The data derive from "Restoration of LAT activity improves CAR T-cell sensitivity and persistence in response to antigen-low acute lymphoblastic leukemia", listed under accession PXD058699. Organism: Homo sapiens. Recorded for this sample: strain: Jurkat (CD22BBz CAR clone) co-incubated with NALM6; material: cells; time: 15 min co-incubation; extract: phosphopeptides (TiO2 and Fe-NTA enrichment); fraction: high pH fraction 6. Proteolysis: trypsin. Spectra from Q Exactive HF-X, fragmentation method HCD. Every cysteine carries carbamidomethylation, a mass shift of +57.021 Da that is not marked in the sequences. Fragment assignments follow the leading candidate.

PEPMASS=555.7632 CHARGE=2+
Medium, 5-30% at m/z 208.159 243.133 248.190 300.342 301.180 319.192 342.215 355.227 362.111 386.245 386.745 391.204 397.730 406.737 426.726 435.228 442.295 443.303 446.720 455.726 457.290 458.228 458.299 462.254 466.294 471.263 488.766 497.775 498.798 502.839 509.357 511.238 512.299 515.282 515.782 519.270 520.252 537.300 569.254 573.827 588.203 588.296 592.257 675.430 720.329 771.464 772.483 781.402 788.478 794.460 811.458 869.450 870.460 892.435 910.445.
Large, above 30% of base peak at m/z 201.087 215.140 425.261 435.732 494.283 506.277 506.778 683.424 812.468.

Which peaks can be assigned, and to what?
201.087 (b2) | 301.180 (internal EGK(+4)-H2O) | 319.192 (internal EGK(+4)) | 342.215 (y6-H3PO4++) | 391.204 (y6++) | 406.737 (y7-H3PO4++) | 425.261 (y3) | 446.720 (y7-H2O++) | 455.726 (y7++) | 471.263 (y8-H3PO4++) | 494.283 (y4-H3PO4) | 506.778 (precursor-H3PO4++) | 511.238 (y8-H2O++) | 519.270 (b5) | 520.252 (y8++) | 588.296 (b6-H3PO4) | 592.257 (y4) | 683.424 (y6-H3PO4) | 781.402 (y6) | 812.468 (y7-H3PO4) | 892.435 (y7-H2O) | 910.445 (y7)

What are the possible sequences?
1. AEEGK(+4)S(ph)PFR(+6) (fairly confident, 90%)

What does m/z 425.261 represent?
The identity of the m/z 425.261 peak is y3: the last 3 residues (PFR), charge 1+.

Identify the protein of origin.
Zinc finger protein 609 (ZNF609, O15014), residues 753 to 761.

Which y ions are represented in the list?
y3, y4, y6, y7 and y8.